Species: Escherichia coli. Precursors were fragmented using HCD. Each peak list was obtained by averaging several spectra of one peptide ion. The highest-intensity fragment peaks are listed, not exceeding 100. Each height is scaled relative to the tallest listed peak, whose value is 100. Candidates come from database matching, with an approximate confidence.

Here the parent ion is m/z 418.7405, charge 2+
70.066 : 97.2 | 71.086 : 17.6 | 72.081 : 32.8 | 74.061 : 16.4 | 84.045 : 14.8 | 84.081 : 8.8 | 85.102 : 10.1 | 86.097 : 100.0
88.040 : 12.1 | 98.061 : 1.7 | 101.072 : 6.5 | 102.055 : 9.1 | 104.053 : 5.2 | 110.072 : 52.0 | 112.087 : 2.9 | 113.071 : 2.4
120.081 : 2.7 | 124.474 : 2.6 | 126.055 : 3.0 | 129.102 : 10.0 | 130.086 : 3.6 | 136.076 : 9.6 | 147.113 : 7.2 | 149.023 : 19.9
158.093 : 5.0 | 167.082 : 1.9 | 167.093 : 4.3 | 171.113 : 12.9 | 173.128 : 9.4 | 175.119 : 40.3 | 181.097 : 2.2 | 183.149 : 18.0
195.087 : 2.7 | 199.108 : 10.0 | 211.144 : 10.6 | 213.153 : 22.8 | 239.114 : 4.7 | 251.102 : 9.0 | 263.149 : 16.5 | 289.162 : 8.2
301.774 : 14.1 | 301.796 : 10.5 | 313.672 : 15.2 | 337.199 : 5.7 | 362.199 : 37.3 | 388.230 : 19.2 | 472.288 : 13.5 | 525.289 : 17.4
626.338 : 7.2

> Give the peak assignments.
| m/z | ion |
|---|---|
| 175.119 | y1 +R |
| 289.162 | y2 +N |
| 388.230 | y3 +V |
| 525.289 | y4 +H |
| 263.149 | y4^2 |
| 626.338 | y5 +T |
| 313.672 | y5^2 |
| 362.199 | y6^2 +P |
| 211.144 | b2 +LP |
| 158.093 | y1-17 |
| 183.149 | a2 |
| 171.113 | internal PT-28 |
| 181.097 | internal PT-18 |
| 199.108 | internal PT |
| 239.114 | internal TH |
| 70.066 | imm(P) |
| 72.081 | imm(V) |
| 74.061 | imm(T) |
| 86.097 | imm(L/I) |
| 110.072 | imm(H) |
| 112.087 | imm(R-17) |

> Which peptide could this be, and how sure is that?
LPTHVNR [very high]

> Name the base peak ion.
The peak at m/z 86.097 comes from imm(L/I), that is, the immonium ion of leucine or isoleucine.

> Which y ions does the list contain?
y1, y2, y3, y4, y5 and y6.

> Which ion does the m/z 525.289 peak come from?
mz=525.289; ion=y4; description=the last 4 residues (HVNR), charge 1+

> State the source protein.
Isoaspartyl dipeptidase (iadA, P39377), residues 227 to 233.